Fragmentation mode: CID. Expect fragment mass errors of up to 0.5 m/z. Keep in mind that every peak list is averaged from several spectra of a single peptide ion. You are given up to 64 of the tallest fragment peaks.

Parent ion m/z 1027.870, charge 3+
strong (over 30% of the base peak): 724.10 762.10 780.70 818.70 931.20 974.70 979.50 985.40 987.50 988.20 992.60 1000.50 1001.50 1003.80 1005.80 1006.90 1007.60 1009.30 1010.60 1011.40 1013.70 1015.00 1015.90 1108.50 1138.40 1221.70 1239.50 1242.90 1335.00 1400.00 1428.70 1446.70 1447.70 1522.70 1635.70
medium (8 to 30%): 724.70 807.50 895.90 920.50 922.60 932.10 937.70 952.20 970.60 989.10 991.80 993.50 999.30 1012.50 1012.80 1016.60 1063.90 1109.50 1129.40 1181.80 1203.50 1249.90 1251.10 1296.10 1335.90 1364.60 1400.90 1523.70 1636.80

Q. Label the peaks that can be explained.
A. 762.10 b15(2+) | 780.70 y15(2+) | 807.50 y7 | 818.70 b16(2+) | 895.90 y17(2+) or b18(2+) | 920.50 y8 | 931.20 b19(2+) | 952.20 y18(2+) or y28(3+) | 985.40 y29(3+) | 987.50 b20(2+) | 1063.90 y20(2+) | 1108.50 y10 | 1109.50 y10 iso1 | 1138.40 b23(2+) | 1181.80 b24(2+) | 1203.50 y11-H2O | 1221.70 y11 | 1239.50 b25(2+) | 1242.90 y24(2+) | 1296.10 b26(2+) | 1335.00 y26(2+) | 1364.60 b27(2+) | 1400.00 b28(2+) | 1446.70 y14 | 1447.70 y14 iso1 | 1522.70 b15 | 1523.70 b15 iso1 | 1635.70 b16 | 1636.80 b16 iso1

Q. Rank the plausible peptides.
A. KVADALTNAASHLDDLPGALSTLSDLHAHK
How sure: 99%

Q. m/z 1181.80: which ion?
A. The ion observed at m/z 1181.80 is b24(2+). It represents the first 24 residues (KVADALTNAASHLDDLPGALSTLS), charge 2+.

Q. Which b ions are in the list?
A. b15, b16, b19, b20, b23, b24, b25, b26, b27 and b28.

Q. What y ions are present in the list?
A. y7, y8, y10, y11, y14, y15, y20, y24, y26 and y29.